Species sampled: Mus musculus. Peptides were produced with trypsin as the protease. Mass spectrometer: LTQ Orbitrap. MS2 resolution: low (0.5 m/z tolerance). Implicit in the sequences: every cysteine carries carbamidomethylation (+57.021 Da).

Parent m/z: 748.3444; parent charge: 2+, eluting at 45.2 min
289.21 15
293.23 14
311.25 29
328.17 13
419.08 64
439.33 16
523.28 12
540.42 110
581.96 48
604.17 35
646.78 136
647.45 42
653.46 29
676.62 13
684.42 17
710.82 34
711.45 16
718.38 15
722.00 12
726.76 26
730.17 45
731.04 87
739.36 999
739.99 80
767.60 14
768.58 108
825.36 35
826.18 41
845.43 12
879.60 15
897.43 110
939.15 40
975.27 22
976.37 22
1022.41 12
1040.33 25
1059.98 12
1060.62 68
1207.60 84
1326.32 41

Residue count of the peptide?
12 amino acid residues.

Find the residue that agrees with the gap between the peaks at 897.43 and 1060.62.
The gap amounts to 163.19; the matching residue is tyrosine (Y) at residue mass 163.06.

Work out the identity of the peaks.
311.25 → y3
439.33 → y4
540.42 → y5
653.46 → y6
768.58 → y7
897.43 → y8
1060.62 → y9
1207.60 → y10
419.08 → b3-NH3
825.36 → b6-H2O
826.18 → b6-NH3
1040.33 → b8-NH3
739.36 → precursor-H2O^2+

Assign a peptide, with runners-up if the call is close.
QCFYEDITQGTK(+6)
Assignment confidence: 99%

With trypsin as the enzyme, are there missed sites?
Count: 0.

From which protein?
Transmembrane emp24 domain-containing protein 7 (Tmed7, D3YZZ5), residues 47 to 58.

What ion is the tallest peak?
At m/z 739.36: precursor-H2O^2+, corresponding to the whole peptide after loss of water.

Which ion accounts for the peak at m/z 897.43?
That's y8 at m/z 897.43, in other words the last 8 residues (EDITQGTK), charge 1+.